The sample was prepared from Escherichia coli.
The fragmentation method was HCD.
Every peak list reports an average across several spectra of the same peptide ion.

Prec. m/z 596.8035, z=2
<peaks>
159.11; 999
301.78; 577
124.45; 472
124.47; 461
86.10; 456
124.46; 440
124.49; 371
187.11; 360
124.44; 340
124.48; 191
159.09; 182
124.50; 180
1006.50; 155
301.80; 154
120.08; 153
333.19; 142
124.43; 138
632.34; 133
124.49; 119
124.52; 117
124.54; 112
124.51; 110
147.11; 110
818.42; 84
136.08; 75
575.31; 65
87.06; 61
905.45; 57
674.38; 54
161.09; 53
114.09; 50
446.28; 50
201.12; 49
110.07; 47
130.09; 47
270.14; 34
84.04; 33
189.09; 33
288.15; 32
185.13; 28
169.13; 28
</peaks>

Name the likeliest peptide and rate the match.
SVTSWADLWK
Probability correct: 99%
Other candidates: none in contention

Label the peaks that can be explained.
mz,ion
86.10,L/I immonium
130.09,y1-NH3+
147.11,y1+
159.09,W immonium
159.11,a2+
187.11,b2+
270.14,b3-H2O+
288.15,b3+
333.19,y2+
446.28,y3+
632.34,y5+
818.42,y6+
905.45,y7+
1006.50,y8+

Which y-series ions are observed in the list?
y1, y2, y3, y5, y6, y7 and y8.

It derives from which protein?
Spermidine/putrescine-binding periplasmic protein (potD, P0AFK9), residues 147 to 156.

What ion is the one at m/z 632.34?
m/z 632.34 = y5+; the last 5 residues (ADLWK), charge 1+.

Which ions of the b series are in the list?
b2 and b3.